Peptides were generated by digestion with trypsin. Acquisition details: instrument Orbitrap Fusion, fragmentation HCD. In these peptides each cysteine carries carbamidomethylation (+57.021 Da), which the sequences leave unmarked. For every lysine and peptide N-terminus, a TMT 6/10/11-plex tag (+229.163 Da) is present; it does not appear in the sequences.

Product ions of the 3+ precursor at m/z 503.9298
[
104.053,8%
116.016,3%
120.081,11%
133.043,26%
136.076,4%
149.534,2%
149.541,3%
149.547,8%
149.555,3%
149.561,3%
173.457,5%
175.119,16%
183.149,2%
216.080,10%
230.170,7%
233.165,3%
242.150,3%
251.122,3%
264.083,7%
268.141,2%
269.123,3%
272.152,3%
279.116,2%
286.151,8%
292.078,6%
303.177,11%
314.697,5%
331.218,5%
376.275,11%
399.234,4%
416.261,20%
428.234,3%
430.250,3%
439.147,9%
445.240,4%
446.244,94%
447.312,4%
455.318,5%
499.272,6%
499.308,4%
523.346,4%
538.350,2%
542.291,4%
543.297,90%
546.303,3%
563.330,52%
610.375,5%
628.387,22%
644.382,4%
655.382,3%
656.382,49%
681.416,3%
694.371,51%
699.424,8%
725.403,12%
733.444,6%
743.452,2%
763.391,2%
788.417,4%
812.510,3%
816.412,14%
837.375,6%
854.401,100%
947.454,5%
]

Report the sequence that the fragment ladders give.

The uncharged mass of the precursor at m/z 503.9298 (3+) is 1508.768 Da.

The y ladder begins at 19.018 (water plus a proton) and is read from the C-terminus:
y1 175.119: +156.101 = R
y2 303.177: +128.058 = Q
y3 416.261: +113.084 = L/I
y4 563.330: +147.069 = F
y5 694.371: +131.041 = M
y6 854.401: +160.030 = C(+57.02)
Step from the final y ion to the whole peptide (MH+): 655.37 = a stretch that the mass alone does not identify

We read the b series from the N-terminus, starting from a proton (1.007):
b1 331.218: +330.211 = T with the terminal +229.16
b2 446.244: +115.026 = D
b3 543.297: +97.053 = P
b4 656.382: +113.085 = L/I
b5 816.412: +160.030 = C(+57.02)
b6 947.454: +131.042 = M

Peptide: TDPICMFLQR | calculated mass: 1508.768 Da. The mass differences alone cannot distinguish L from I.

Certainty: 99%
Fragment annotation: y1+ at 175.119 | y2+ at 303.177 | y3+ at 416.261 | y4+ at 563.330 | y5+ at 694.371 | y6+ at 854.401 | b1+ at 331.218 | b2+ at 446.244 | b3+ at 543.297 | b4+ at 656.382 | b5+ at 816.412 | b6+ at 947.454 | y2-NH3+ at 286.151 | y3-NH3+ at 399.234 | y4-NH3+ at 546.303 | y6-NH3+ at 837.375 | b2-H2O+ at 428.234 | a4+ at 628.387 | a5+ at 788.417 | int. LQ at 242.150 | int. MF-CO at 251.122 | int. CM-CO at 264.083 | int. MF at 279.116 | int. CM at 292.078 | int. CMF at 439.147 | immonium M at 104.053 | immonium F at 120.081 | immonium C(cam) at 133.043 | tag ion at 230.170